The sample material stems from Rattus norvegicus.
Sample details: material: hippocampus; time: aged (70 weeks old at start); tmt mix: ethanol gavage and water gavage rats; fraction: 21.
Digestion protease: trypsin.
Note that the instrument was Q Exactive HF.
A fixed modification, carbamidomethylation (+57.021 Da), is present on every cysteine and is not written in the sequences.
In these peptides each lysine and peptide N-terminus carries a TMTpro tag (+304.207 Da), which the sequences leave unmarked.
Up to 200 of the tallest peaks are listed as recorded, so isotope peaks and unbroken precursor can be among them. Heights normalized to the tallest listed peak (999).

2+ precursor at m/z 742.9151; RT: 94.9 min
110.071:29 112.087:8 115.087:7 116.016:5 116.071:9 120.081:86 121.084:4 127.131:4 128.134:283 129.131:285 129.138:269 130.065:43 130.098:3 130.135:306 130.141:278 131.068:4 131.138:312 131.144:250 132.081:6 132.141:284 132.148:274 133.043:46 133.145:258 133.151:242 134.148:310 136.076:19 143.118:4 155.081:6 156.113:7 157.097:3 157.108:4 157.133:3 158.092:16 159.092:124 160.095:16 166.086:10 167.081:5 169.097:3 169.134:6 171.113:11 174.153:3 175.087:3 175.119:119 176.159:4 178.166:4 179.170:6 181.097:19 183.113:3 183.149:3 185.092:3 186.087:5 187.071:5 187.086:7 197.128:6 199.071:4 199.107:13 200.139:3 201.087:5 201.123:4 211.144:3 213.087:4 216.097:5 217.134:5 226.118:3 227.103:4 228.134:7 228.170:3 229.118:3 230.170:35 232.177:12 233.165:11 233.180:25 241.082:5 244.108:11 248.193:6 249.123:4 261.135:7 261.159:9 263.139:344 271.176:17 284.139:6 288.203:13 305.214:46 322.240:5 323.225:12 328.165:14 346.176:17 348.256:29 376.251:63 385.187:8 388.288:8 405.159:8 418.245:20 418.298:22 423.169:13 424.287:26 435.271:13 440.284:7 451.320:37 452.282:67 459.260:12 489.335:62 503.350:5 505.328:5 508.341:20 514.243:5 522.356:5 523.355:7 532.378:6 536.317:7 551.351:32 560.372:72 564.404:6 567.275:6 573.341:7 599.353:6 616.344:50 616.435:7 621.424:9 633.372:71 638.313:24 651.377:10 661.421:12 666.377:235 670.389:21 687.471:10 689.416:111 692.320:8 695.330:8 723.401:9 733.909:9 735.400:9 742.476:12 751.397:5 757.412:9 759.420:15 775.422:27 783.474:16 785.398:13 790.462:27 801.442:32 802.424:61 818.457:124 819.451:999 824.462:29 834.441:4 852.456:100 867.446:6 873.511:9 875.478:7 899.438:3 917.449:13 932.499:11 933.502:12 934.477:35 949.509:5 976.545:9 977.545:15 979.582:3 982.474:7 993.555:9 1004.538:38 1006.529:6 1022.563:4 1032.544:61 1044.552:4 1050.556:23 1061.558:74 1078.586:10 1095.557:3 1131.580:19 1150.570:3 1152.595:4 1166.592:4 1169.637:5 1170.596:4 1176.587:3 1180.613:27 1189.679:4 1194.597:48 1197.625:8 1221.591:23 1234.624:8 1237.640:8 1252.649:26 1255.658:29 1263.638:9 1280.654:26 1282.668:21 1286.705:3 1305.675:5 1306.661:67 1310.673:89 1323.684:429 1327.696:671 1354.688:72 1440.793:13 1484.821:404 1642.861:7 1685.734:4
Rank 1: FVDWPTFLR (high)
PTMs: only the fixed ones | Monoisotopic mass: 1483.8148 Da | Mass error: +0.6 ppm | Share of listed intensity explained: 63% | Cleavages seen: 8 of 8 | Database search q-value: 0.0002 | Taxon: Rattus norvegicus | Residues the ladder does not order: none
Fragment ions: y1 175.119, y2 288.203, y3 435.271, y4 536.317, y5 633.372, y6 819.451, y7 934.477, b1 452.282, b2 551.351, b3 666.377, b4 852.456, b5 949.509, b6 1050.556, b7 1197.625, y1-H2O 157.108, y1-NH3 158.092, y2-NH3 271.176, y3-NH3 418.245, y5-NH3 616.344, y6-H2O 801.442, y6-NH3 802.424, y7-NH3 917.449, b4-H2O 834.441, b6-H2O 1032.544, a1 424.287, a2 523.355, a4 824.462, a6 1022.563, a7 1169.637, parent-H2O^2 733.909, parent 1484.821, PTF-H2O internal 328.165, PTF internal 346.176, WPT internal 385.187, PTFL internal 459.260, imm(R-NH3) 112.087, imm(F) 120.081, imm(W) 159.092, whole tag 305.214, reporter 127.131, reporter 128.134, reporter 129.131, reporter 129.138, reporter 130.135, reporter 130.141, reporter 131.138, reporter 131.144, reporter 132.141, reporter 132.148, reporter 133.145, reporter 133.151, reporter 134.148, imm(F) iso1 121.084, imm(W) iso1 160.095